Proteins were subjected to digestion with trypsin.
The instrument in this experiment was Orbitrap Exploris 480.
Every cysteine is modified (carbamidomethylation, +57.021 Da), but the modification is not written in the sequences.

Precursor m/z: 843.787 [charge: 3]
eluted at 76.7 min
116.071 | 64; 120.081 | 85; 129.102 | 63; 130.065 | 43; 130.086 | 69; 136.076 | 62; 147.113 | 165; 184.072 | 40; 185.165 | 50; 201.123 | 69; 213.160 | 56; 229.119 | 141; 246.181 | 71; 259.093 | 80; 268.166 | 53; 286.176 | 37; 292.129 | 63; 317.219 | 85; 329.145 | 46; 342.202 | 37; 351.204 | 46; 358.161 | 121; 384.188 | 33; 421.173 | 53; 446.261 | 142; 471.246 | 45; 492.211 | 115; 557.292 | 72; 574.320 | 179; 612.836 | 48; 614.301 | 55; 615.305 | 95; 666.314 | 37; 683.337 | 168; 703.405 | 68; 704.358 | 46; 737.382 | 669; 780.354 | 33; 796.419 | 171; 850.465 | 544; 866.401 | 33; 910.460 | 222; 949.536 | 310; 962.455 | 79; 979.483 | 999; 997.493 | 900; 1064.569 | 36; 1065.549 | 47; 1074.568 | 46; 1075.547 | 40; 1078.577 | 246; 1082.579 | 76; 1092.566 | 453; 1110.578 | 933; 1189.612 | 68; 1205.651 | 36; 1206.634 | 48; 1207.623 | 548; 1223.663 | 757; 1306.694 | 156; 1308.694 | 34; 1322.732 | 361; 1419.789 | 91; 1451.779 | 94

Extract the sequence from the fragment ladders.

The precursor has m/z 843.787 and charge 3+, which gives a neutral mass of 2528.339 Da.

With water plus a proton (19.018) as the starting point, the y ladder from the C-terminus reads:
y1 147.113: +128.095 = K
y2 246.181: +99.068 = V
y3 317.219: +71.038 = A
y4 446.261: +129.042 = E
y5 574.320: +128.059 = Q
y6 737.382: +163.062 = Y
y7 850.465: +113.083 = L/I
y8 949.536: +99.071 = V
y9 1078.577: +129.041 = E
y10 1207.623: +129.046 = E
y11 1306.694: +99.071 = V
Interval from the last y ion to the full peptide (MH+): 1222.65 = a gap (residues unknown)

Start at 1.007 (a proton) and follow the b series from the N-terminus:
b? 683.337: +682.330 = a gap (residues unknown)
b? 796.419: +113.082 = L/I
b? 910.460: +114.041 = N
b? 997.493: +87.033 = S
b? 1110.578: +113.085 = L/I
b? 1223.663: +113.085 = L/I
b? 1322.732: +99.069 = V
b? 1451.779: +129.047 = E

Sequence with mass gaps: [682.330 Da]LNSLLVEEVLYQEAVK. Any L could be I.

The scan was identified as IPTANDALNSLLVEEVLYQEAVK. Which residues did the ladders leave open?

The gap of 682.330 is IPTANDA, calculated 682.329.
Calculated mass 2528.337 Da; observed 2528.339 Da.

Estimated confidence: 99%
Identified fragments:
129.10	y1-H2O
130.09	y1-NH3
136.08	immonium Y
147.11	y1
185.17	internal-LV-CO
201.12	internal-SL
213.16	internal-LV
229.12	internal-VE
246.18	y2
259.09	internal-EE
292.13	internal-YQ
317.22	y3
329.15	internal-QEA
342.20	internal-LVE
358.16	internal-VEE
384.19	internal-PTAN
421.17	internal-YQE
446.26	y4
471.25	internal-LVEE
492.21	internal-YQEA
557.29	y5-NH3
574.32	y5
666.31	b7-NH3
683.34	b7
737.38	y6
796.42	b8
850.47	y7
910.46	b9
949.54	y8
979.48	b10-H2O
997.49	b10
1065.55	y19-NH3++
1078.58	y9
1082.58	a11
1092.57	b11-H2O
1110.58	b11
1189.61	y10-H2O
1205.65	b12-H2O
1206.63	b12-NH3
1207.62	y10
1223.66	b12
1306.69	y11
1322.73	b13
1451.78	b14